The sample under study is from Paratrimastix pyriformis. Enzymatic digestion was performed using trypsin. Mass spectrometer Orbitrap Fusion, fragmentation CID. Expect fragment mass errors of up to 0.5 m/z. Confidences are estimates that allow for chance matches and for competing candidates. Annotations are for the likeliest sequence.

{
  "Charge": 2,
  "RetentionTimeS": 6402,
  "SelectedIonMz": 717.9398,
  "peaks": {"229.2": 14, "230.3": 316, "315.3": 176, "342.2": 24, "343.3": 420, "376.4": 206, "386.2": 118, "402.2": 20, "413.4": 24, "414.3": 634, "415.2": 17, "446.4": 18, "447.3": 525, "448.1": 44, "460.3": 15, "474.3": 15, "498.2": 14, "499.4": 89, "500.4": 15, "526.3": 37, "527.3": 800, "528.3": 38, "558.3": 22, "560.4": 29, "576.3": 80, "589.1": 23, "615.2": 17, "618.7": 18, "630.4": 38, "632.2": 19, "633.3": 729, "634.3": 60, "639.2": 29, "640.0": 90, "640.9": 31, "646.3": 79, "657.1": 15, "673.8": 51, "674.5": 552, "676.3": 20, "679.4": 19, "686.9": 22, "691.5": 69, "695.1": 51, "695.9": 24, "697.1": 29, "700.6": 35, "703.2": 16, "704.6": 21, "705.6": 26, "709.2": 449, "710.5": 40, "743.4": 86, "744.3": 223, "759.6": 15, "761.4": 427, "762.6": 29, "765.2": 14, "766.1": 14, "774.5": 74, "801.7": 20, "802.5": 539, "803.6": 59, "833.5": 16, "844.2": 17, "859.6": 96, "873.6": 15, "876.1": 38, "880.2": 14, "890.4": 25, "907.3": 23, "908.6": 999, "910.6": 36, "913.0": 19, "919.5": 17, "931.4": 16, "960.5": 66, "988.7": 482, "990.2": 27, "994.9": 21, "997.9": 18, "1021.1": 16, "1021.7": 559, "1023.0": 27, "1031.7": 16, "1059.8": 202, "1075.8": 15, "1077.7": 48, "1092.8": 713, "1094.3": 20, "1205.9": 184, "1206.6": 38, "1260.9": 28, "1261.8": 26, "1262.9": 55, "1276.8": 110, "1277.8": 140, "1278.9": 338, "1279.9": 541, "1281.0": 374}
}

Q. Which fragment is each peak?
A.
- a1, 315.3
- b1, 343.3
- y1, 376.4
- a2, 386.2
- b2, 414.3
- b2 13C, 415.2
- y2, 447.3
- a3, 499.4
- b3, 527.3
- b3 13C, 528.3
- y3-H2O, 558.3
- y3, 576.3
- y4, 633.3
- y4 13C, 634.3
- b4, 674.5
- prec-H2O^2, 709.2
- y5-H2O, 743.4
- y5, 761.4
- a5, 774.5
- b5, 802.5
- b5 13C, 803.6
- b6, 859.6
- y6, 908.6
- b7, 988.7
- y7, 1021.7
- b8, 1059.8
- y8, 1092.8

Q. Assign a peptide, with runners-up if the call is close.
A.
* [TMT6plex]-LALFQGEAK[TMT6plex] (99%)

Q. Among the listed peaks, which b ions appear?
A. b1, b2, b3, b4, b5, b6, b7 and b8.

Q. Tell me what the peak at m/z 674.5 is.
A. m/z 674.5, ion b4, the first 4 residues (LALF), charge 1+.

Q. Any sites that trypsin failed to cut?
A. None present.